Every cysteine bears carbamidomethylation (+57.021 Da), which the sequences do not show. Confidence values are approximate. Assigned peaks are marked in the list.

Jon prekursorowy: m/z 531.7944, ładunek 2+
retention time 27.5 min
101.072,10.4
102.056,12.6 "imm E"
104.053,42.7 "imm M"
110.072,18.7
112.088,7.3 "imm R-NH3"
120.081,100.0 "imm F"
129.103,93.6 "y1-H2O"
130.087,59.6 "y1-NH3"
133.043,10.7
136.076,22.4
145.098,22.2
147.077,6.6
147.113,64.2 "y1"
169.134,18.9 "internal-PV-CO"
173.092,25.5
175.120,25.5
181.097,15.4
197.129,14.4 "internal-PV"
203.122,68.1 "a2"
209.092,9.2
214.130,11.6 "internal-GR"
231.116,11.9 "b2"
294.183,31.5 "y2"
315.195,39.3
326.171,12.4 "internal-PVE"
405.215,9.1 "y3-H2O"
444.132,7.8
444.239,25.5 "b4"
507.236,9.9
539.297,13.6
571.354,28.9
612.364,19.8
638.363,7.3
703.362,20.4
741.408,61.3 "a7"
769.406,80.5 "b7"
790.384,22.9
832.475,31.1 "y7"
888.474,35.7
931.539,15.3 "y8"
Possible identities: {"MVGRPVEFK": 0.99}
PTMs: none
Formula: C48H79N13O12S
Precursor error: +4.8 ppm
Share of listed intensity explained: 67%
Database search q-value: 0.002
Neutral mass: 1061.574 Da
Residues whose order the peaks leave open: G3-R4, P5-E7

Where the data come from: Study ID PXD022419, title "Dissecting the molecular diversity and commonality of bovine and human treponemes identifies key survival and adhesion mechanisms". The digestion used trypsin. Spectra were acquired on Q Exactive.